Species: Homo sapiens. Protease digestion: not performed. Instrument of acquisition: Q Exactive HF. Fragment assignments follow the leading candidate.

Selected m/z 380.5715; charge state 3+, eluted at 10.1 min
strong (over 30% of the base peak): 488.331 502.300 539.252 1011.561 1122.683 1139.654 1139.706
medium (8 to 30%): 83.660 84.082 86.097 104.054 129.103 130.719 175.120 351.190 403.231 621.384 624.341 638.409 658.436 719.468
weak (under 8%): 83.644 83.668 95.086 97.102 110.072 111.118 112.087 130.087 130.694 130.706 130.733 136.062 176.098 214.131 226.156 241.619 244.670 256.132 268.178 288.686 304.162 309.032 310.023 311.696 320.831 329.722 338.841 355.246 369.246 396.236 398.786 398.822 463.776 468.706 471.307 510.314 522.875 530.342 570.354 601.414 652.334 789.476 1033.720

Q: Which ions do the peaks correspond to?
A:
175.120,y1 +R
304.162,y2 +E
403.231,y3 +V
502.300,y4 +V
510.314,b4
638.409,b5 +K
369.246,b6²⁺ +V
268.178,b2-NH3
396.236,b3-NH3
621.384,b5-NH3
719.468,b6-H2O
570.354,parent²⁺
1139.706,parent
84.082,imm. K-NH3
112.087,imm. R-NH3

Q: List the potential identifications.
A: KRQPKVVER, probability 99%
Looks chimeric with: GRHMGIGKRK, 3+, precursor 380.56. Ions: b2 214.131, b3 351.190, y4 488.331, b5 539.252, y5 601.414, b6 652.334, y6 658.436, y7 789.476